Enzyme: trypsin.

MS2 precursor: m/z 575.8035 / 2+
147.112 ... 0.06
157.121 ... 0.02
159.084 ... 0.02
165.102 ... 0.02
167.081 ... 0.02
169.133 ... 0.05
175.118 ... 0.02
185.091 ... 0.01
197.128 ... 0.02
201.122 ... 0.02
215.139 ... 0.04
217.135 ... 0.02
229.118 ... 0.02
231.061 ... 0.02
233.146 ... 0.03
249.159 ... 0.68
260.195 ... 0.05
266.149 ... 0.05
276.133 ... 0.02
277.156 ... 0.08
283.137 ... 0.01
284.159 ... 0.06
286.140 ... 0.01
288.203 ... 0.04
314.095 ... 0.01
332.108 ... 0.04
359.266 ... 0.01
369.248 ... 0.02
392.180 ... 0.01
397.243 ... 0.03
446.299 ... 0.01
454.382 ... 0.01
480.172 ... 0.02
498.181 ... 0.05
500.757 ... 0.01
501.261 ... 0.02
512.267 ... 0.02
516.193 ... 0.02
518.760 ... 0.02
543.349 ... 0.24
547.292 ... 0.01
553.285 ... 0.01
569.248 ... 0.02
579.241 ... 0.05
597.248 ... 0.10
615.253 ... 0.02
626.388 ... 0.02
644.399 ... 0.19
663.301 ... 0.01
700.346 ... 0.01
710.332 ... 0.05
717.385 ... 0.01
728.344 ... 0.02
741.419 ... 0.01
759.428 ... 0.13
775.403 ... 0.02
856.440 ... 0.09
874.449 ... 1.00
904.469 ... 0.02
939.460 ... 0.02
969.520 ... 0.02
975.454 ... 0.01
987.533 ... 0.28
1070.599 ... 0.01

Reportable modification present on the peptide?
No, none to report.

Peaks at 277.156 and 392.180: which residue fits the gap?
Here the gap is 115.024, a match for aspartate (D) with its residue mass of 115.027.

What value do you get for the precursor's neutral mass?
1149.592 Da [(m/z − 1.00728) × 2].

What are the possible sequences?
YLDDTPSVIK
Confidence in the match: very high, 99%

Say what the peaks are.
147.112 y1; 260.195 y2; 359.266 y3; 446.299 y4; 543.349 y5; 644.399 y6; 759.428 y7; 874.449 y8; 987.533 y9; 277.156 b2; 392.180 b3; 626.388 y6-18; 741.419 y7-18; 856.440 y8-18; 969.520 y9-18; 249.159 a2; 167.081 PS-18 internal; 185.091 PS internal; 201.122 LD-28 internal; 229.118 LD internal; 231.061 DD internal; 266.149 PSV-18 internal; 284.159 PSV internal; 286.140 TPS internal; 314.095 DDT-18 internal; 332.108 DDT internal; 397.243 PSVI internal

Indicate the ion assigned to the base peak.
m/z 874.449: y8, the last 8 residues (DDTPSVIK), charge 1+.